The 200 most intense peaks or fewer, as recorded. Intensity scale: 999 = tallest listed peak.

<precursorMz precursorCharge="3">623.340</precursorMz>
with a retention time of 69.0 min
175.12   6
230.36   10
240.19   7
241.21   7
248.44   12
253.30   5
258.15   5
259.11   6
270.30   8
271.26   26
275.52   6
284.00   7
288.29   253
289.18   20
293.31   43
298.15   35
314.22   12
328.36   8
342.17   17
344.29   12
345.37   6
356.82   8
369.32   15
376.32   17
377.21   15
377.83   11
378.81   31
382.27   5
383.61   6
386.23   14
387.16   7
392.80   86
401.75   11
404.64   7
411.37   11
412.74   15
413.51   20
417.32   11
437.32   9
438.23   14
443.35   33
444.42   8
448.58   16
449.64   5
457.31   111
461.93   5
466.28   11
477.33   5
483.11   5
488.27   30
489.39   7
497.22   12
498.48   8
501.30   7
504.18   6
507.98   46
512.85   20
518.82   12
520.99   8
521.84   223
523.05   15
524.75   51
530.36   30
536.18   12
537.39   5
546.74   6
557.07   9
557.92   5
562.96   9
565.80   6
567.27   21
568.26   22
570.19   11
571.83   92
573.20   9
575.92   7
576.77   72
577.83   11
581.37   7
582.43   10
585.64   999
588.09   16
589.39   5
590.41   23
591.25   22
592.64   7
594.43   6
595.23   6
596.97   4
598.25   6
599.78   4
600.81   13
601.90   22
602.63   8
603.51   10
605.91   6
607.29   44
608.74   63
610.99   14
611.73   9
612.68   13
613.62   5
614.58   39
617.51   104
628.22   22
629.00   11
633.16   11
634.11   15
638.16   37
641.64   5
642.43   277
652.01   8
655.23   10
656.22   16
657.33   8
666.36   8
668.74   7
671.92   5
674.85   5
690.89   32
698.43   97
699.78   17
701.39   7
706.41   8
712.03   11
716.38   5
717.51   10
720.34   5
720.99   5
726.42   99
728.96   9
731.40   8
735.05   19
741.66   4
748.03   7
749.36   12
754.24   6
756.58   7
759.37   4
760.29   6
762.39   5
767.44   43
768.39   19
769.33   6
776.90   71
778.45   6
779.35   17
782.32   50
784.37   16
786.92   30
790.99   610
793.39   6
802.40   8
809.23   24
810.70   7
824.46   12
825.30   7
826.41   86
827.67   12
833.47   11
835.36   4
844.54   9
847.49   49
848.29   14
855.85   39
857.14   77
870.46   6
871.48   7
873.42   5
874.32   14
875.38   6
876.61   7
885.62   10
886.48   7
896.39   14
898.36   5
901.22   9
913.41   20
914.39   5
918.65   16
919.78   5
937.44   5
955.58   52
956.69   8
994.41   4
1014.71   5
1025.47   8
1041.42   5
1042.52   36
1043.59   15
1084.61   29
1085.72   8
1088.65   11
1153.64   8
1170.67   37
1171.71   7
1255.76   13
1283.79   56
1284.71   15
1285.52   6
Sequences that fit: {"[+229.1629]-RPTAEEEQLPAELR": "very strong"}
PTMs: a TMT 6/10/11-plex tag on the N-terminus
Share of listed intensity explained: 60%
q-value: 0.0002
Species: Paratrimastix pyriformis
Residues the ladder does not order: R1-A4
Assignments:
y2-NH3: 271.26
y2: 288.29
b5++: 392.80
b6++: 457.31
y4: 488.27
y4 isotope: 489.39
b7-H2O++: 512.85
b7++: 521.84
y5 or b8++: 585.64
y10++: 607.29
p-H2O+++: 617.51
b9++: 642.43
b10++: 690.89
y6: 698.43
b11++: 726.42
b5-NH3: 767.44
b5-NH3 isotope: 768.39
b12++: 790.99
y7: 826.41
b13++: 847.49
y8: 955.58
y8 isotope: 956.69
b7: 1042.52
b7 isotope: 1043.59
y9: 1084.61
y9 isotope: 1085.72
b8: 1170.67
b8 isotope: 1171.71
b9: 1283.79

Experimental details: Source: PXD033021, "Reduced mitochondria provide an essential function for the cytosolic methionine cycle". The sample comes from Paratrimastix pyriformis. Sample conditions: material: cells; tmt channels: differential centrifugation subcellular fractions (LOPIT). The enzyme used for digestion was trypsin. Instrument: Orbitrap Fusion (fragmentation by CID). Fragment tolerance: 0.5 m/z.